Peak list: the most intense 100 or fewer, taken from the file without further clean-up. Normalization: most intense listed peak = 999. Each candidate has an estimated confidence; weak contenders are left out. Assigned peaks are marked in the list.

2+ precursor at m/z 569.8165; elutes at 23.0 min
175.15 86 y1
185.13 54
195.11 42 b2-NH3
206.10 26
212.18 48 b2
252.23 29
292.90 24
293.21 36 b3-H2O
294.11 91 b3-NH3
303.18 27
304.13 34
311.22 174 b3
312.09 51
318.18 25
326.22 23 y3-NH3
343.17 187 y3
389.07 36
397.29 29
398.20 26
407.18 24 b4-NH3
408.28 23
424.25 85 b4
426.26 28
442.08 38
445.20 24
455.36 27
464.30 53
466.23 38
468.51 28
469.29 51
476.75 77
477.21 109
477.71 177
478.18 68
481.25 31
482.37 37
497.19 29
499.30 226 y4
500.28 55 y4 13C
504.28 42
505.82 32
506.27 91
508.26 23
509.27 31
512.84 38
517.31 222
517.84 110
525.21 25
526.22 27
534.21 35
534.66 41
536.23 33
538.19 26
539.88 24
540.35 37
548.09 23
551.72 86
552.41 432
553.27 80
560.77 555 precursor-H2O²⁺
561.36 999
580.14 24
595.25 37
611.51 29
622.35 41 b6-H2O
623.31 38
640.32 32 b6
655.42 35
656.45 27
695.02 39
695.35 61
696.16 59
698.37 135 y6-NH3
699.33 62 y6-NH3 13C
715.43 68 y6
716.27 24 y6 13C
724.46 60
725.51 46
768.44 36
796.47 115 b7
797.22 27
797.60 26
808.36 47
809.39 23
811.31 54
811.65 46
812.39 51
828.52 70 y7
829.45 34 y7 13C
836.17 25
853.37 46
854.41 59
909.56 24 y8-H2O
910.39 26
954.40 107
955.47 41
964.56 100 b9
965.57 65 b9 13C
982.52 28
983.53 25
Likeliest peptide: NPVISERPAR
Assignment confidence: confident, 99%
Molecular formula: C48H83N17O15; Calculated mass: 1137.6255 Da; Error: -6.1 ppm; Intensity explained: 33%; Source protein: EF-hand domain-containing protein (AB1Y20_015666, A0AB34K167); Protein positions: 76-85; Protein's organism: Prymnesium parvum; Residues the ladder does not order: N1-P2, S5-E6, P8-A9

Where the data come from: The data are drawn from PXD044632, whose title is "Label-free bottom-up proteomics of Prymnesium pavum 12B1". Species of origin: Prymnesium parvum. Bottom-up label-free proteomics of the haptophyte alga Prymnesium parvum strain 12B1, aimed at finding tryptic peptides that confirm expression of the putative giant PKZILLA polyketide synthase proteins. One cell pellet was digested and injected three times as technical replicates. The sample: strain: 12B1; material: lyophilized cell pellet; extract: tryptic peptides (urea/SDS lysate). Cleavage enzyme: trypsin. Note that the data were acquired on Orbitrap Fusion with CID fragmentation. Fragment masses are of low resolution, good to about 0.5 m/z.